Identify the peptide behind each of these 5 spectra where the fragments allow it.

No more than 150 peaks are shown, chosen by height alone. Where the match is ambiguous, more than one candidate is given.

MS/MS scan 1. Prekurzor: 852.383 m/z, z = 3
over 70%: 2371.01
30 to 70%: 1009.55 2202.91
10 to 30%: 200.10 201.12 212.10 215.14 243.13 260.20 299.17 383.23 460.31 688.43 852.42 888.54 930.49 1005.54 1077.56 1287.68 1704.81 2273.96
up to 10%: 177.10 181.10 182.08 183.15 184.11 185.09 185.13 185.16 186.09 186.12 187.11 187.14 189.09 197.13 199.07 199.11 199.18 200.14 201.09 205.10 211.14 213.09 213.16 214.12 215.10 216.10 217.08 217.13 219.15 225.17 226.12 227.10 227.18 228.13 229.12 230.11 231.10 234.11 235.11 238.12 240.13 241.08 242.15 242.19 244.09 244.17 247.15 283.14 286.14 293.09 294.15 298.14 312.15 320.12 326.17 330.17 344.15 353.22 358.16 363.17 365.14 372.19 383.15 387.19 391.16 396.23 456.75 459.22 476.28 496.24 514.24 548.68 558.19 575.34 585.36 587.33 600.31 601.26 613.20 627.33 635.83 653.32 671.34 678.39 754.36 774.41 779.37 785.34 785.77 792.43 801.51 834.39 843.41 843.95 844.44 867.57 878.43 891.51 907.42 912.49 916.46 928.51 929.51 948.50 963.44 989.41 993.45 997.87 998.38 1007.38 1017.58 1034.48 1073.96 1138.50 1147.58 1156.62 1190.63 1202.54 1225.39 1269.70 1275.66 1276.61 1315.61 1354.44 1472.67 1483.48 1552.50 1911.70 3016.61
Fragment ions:
  260.20 y2
  460.31 y4
  575.34 y5
  688.43 y6
  801.51 y7
  888.54 y8
  1017.58 y9
  1275.66 y11
  2202.91 y19
  2273.96 y20
  2371.01 y21
  185.13 b2
  353.22 b4
  242.19 y2-18
  226.12 int. PAG
  330.17 int. ESI
What it could be:
- AIPAGC[+57.0215]GDEEEEEEESILDTVLK with a sodium ion in place of a proton (+21.982 Da) (unlocalised), probability 0.90
Source protein: Complexin-2 (Cplx2, P84086)

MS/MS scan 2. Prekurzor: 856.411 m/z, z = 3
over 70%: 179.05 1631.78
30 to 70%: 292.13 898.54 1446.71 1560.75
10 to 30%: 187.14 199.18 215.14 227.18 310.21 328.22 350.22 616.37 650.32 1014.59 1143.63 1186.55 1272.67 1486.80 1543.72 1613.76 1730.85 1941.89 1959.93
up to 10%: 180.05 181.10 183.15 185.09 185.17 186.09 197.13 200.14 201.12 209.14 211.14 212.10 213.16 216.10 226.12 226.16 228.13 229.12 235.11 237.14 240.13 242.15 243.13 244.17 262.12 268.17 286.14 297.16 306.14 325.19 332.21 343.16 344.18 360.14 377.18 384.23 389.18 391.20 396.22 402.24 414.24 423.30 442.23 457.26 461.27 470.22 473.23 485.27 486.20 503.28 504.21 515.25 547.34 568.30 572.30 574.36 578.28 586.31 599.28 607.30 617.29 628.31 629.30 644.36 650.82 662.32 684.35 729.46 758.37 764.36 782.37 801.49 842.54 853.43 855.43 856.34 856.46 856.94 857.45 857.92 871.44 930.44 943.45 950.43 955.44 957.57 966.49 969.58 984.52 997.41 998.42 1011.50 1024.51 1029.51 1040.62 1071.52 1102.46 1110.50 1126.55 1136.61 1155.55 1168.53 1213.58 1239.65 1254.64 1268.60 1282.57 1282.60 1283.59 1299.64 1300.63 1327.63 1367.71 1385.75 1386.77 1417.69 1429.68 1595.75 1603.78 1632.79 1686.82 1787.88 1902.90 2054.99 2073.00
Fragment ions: no assignments
What it could be: unidentified

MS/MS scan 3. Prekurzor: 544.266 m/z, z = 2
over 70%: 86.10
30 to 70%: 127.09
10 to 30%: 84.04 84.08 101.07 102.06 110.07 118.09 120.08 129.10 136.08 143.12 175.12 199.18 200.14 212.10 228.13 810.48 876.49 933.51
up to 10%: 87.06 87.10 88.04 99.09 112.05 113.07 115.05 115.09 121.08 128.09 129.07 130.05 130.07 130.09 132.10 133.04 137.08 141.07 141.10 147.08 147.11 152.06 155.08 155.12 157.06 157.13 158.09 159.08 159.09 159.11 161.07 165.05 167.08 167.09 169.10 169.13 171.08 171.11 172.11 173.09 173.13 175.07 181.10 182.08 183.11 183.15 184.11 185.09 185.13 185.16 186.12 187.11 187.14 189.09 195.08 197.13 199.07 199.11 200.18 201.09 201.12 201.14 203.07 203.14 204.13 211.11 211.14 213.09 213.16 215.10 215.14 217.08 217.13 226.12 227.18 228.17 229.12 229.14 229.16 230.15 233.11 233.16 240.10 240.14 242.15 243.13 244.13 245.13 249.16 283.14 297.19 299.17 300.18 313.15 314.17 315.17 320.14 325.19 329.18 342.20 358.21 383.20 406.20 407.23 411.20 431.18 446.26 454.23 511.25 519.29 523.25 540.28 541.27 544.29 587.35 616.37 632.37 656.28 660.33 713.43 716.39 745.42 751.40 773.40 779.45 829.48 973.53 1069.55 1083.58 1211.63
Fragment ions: no assignments
What it could be: unknown

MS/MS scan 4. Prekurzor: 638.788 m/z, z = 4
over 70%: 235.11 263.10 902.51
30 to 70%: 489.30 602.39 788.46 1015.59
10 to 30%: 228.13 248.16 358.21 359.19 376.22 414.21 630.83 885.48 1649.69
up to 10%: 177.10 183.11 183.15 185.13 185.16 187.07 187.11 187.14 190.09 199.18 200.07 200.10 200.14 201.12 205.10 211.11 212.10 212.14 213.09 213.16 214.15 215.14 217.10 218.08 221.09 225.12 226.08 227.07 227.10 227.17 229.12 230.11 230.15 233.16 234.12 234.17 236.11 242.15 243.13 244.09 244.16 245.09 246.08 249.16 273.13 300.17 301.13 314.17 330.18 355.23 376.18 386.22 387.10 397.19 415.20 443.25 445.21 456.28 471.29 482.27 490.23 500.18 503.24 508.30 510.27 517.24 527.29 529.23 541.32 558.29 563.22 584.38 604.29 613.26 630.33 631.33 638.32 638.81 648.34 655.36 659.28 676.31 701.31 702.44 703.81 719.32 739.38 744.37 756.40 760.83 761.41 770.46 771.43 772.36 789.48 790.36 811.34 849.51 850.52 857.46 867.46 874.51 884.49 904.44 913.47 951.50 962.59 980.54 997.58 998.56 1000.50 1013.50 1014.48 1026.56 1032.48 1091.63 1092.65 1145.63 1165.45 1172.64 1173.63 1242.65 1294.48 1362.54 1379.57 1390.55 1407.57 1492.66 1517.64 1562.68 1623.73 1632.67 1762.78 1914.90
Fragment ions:
  503.24 y5
  604.29 y6
  719.32 y7
  790.36 y8
  1032.48 y10
  244.09 b2
  1165.45 b11
  1294.48 b12
  1407.57 b13
  1649.69 b15
  1762.78 b16
  701.31 y7-18
  226.08 b2-18
  227.07 b2-17
  1390.55 b13-17
  1632.67 b15-17
  1379.57 a13
What it could be:
- DQAQEDAQVAAEILEIADTPSGDK plus a calcium ion in place of two protons (+37.947 Da), site not determined, probability 0.40

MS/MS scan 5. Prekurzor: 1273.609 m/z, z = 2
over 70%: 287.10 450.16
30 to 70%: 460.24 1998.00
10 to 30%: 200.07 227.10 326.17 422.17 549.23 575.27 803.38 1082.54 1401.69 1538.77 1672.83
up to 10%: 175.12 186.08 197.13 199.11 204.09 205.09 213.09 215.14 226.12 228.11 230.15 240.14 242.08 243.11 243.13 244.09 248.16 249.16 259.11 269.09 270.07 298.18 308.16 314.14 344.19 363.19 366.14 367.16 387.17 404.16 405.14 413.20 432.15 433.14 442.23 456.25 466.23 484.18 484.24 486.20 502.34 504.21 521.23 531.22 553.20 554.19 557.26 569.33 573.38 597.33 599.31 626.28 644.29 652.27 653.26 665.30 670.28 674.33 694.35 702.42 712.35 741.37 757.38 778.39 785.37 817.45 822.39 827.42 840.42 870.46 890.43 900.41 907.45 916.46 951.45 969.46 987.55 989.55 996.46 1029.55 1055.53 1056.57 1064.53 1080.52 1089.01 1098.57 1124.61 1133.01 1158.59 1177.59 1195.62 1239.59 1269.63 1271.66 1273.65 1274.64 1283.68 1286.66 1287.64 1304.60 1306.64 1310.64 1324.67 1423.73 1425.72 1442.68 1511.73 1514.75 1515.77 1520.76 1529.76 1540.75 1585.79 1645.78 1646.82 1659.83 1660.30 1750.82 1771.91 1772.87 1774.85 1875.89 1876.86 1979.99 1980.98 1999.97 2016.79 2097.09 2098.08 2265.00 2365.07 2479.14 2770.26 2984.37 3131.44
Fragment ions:
  248.16 y2
  363.19 y3
  460.24 y4
  575.27 y5
  674.33 y6
  803.38 y7
  916.46 y8
  1029.55 y9
  1158.59 y10
  1286.66 y11
  1401.69 y12
  1514.75 y13
  1585.79 y14
  1672.83 y15
  1771.91 y16
  1998.00 y18
  287.10 b2
  450.16 b3
  549.23 b4
  230.15 y2-18
  442.23 y4-18
  557.26 y5-18
  785.37 y7-18
  1269.63 y11-17
  1979.99 y18-18
  1980.98 y18-17
  269.09 b2-18
  270.07 b2-17
  432.15 b3-18
  433.14 b3-17
  531.22 b4-18
  259.11 a2
  422.17 a3
  521.23 a4
  197.13 int. VP
  199.11 int. PE-28
  213.09 int. DP
  215.14 int. EI-28
  227.10 int. PE
  243.13 int. EI
  244.09 int. DQ
  308.16 int. VPE-18
  314.14 int. PDT
  326.17 int. VPE
  413.20 int. PEVS
  484.24 int. PEVSA
  597.33 int. PEVSAL
  228.11 int. PE iso1
  249.16 y2 iso1
  1515.77 y13 iso1
What it could be:
- [+57.0215]-DNYVPEVSALDQEIIEVDPDTK, probability 0.60
- D[+57.0215]NYVPEVSALDQEIIEVDPDTK, probability 0.15
The doubt is over which residue is modified.

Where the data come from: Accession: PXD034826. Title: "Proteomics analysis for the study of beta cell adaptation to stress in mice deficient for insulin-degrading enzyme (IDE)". Source organism: Mus musculus. Digestion enzyme: trypsin. Acquired on timsTOF. These are deconvoluted peaks, so an ion of higher charge, the precursor included, can appear at its 1+ m/z.